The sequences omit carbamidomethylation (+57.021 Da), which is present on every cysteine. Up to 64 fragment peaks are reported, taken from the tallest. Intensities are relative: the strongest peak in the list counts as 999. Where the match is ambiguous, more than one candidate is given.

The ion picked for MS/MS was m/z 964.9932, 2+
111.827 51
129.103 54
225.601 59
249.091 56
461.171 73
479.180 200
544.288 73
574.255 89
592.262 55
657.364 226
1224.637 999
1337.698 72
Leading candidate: TM[Oxidation]TEIIPGLQGDLPANSR - fairly high, 90%
Mods: oxidation on M2 | Chemical formula: C81H137N23O29S | Intensity explained: 92% | Backbone bonds with an ion: 6 of 17 | Taxon: Solanum lycopersicum | Observed mass: 1927.972 Da
Fragment matches:
b2 249.091
b4-H2O 461.171
b4 479.180
y5 544.288
b5-H2O 574.255
b5 592.262
y6 657.364
y12 1224.637
y13 1337.698

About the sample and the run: The origin of the sample is Solanum lycopersicum. Sample conditions: strain: Micro-Tom; material: stamens from 10 mm floral buds. Cleaved with trypsin. The peptides were measured on Q Exactive.